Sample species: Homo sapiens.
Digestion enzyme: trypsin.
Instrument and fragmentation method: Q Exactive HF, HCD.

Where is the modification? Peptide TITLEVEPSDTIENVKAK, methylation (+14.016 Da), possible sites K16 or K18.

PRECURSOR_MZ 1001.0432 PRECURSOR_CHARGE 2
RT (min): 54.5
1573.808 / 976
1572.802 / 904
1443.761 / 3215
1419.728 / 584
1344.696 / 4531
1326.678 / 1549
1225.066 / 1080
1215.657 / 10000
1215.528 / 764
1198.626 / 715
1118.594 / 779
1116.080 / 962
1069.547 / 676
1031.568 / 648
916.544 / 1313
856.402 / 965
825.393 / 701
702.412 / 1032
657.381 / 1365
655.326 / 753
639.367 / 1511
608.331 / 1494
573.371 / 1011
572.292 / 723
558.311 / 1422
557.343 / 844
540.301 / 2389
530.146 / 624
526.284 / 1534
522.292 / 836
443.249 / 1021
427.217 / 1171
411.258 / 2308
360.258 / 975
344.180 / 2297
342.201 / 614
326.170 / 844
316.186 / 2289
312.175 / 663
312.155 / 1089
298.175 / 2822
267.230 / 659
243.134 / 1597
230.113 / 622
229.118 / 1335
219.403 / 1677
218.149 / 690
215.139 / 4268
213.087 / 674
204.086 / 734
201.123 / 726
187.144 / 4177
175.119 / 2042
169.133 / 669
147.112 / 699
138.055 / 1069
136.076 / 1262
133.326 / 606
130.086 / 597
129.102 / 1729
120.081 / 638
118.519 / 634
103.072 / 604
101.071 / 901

What is seen for y(1) at 147.112 and y(2) at 218.149 fits K16 and does not fit K18. The peptide is TITLEVEPSDTIENVK[Methyl]AK, with the modification on K16.

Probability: 90%
Annotated peaks: y(11) (1215.66), y(12) (1344.70), b(2) (215.14), a(2) (187.14), y(13) (1443.76), b(3)-H2O (298.18), b(5)-H2O (540.30), b(4)-H2O (411.26), int(TLE) (344.18), b(3) (316.19), y(1)-H2O (129.10), int(LE) (243.13), y(12)-H2O (1326.68), b(6)-H2O (639.37), y(11) 2+ (608.33), b(5) (558.31), b(6) (657.38), int(EV) (229.12), y(8) (916.54), y(6) (702.41), int(TLEV) (443.25), y(5) (573.37), y(14) 13C (1573.81), y(3) (360.26), y(14) (1572.80), int(VEP) (326.17), y(10) (1118.59), y(2)-NH3 (201.12), y(11)-NH3 (1198.63), y(1) (147.11), y(2) (218.15), y(9) (1031.57), int(LEV) (342.20), y(1)-NH3 (130.09)